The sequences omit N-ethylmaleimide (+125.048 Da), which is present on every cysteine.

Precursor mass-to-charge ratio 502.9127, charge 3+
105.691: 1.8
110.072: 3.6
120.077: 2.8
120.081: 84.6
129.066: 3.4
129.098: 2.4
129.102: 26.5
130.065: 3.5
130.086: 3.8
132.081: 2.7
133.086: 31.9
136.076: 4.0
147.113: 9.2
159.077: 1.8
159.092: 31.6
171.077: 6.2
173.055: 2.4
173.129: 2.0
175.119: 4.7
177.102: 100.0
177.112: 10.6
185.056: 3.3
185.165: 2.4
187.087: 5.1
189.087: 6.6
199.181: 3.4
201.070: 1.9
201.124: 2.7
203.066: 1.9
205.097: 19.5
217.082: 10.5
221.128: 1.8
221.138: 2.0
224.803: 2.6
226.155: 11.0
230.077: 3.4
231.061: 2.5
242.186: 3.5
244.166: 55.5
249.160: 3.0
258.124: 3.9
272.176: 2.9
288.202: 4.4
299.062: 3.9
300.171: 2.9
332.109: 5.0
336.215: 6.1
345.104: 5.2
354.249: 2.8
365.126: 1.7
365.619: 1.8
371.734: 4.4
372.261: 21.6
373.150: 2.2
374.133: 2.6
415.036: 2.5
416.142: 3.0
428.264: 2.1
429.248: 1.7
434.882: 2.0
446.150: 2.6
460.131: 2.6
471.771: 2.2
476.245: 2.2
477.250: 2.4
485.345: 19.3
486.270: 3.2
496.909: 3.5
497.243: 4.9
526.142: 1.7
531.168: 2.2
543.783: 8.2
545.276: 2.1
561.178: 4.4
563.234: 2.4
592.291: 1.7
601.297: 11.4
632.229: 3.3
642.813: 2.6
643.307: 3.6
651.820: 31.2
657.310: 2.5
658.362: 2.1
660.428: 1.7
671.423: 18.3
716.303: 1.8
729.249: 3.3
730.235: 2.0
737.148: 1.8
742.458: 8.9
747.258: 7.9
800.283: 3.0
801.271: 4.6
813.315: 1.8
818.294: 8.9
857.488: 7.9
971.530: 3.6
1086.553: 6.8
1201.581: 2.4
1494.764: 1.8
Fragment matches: 147.113 [y1 +K], 244.166 [y2 +P], 372.261 [y3 +K], 485.345 [y4 +L], 671.423 [y5 +W], 336.215 [y5^2], 742.458 [y6 +A], 371.734 [y6^2], 857.488 [y7 +D], 429.248 [y7^2], 971.530 [y8 +N], 486.270 [y8^2], 1086.553 [y9 +D], 543.783 [y9^2], 1201.581 [y10 +D], 601.297 [y10^2], 651.820 [y11^2 +T], 434.882 [y11^3], 205.097 [b2 +GF], 129.102 [y1-H2O], 130.086 [y1-NH3], 226.155 [y2-H2O], 354.249 [y3-H2O], 592.291 [y10-H2O^2], 642.813 [y11-H2O^2], 643.307 [y11-NH3^2], 187.087 [b2-H2O], 632.229 [b6-H2O], 747.258 [b7-H2O], 818.294 [b8-H2O], 177.102 [a2], 496.909 [precursor-H2O^3], 189.087 [int(TD-CO)], 203.066 [int(DD-CO)], 217.082 [int(TD)], 230.077 [int(DN)], 231.061 [int(DD)], 242.186 [int(LK)], 258.124 [int(AW)], 272.176 [int(WL-CO)], 300.171 [int(WL)], 332.109 [int(TDD)], 345.104 [int(DDN)], 373.150 [int(DAW)], 416.142 [int(DNDA)], 428.264 [int(WLK)], 446.150 [int(TDDN)], 460.131 [int(DDND)], 120.081 [F immonium], 159.092 [W immonium], 497.243 [precursor-H2O^3+i]
Putative peptide: GFTDDNDAWLKPK
Estimated probability: 0.99
Calculated mass: 1505.7151 Da
Precursor error: +0.8 ppm
Bond coverage: 11 of 12

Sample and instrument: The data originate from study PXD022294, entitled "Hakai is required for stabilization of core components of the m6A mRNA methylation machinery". Organism of origin: Drosophila melanogaster. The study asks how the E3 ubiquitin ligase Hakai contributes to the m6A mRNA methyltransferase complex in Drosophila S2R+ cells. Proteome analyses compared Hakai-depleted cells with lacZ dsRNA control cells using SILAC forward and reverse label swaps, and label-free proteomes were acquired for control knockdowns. Sample conditions: strain: S2R+; material: cells; genotype: control knockdown (lacZ dsRNA). The protease here was trypsin. Acquired on Q Exactive Plus with HCD.